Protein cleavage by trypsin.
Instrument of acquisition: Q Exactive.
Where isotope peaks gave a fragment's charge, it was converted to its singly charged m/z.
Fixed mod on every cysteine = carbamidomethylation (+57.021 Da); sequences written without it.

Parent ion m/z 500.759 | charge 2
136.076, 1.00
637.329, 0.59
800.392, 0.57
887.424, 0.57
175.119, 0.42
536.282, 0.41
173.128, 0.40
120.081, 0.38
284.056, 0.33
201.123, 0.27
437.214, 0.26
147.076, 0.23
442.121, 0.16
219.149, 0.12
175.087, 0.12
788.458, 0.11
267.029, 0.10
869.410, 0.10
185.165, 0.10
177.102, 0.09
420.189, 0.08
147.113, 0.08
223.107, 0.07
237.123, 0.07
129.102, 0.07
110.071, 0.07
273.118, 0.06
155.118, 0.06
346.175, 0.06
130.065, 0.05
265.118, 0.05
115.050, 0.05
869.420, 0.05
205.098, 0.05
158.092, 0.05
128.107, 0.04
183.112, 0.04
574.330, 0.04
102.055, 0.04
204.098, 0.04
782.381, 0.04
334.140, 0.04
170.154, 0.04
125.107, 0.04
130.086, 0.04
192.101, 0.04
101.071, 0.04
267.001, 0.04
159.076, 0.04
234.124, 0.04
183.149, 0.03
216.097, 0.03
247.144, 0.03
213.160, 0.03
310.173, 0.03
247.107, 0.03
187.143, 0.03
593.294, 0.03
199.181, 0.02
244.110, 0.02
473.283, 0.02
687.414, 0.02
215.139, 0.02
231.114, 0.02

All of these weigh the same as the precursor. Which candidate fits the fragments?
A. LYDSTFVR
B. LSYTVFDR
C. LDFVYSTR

The peptide is LSYTVFDR (B). The counts of b and y ions that match are 2 for A, 7 for B and 2 for C.

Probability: 0.99
Explained peaks:
m/z 136.076: Y immonium
m/z 637.329: y5
m/z 800.392: y6
m/z 887.424: y7
m/z 175.119: y1
m/z 536.282: y4
m/z 173.128: a2
m/z 120.081: F immonium
m/z 201.123: b2
m/z 437.214: y3
m/z 219.149: internal VF-CO
m/z 420.189: y3-NH3
m/z 237.123: internal YT-CO
m/z 273.118: y2-NH3
m/z 346.175: b3-H2O
m/z 265.118: internal YT
m/z 869.420: y7-H2O
m/z 158.092: y1-NH3
m/z 183.112: b2-H2O
m/z 782.381: y6-H2O
m/z 247.144: internal VF
m/z 247.107: internal YT-H2O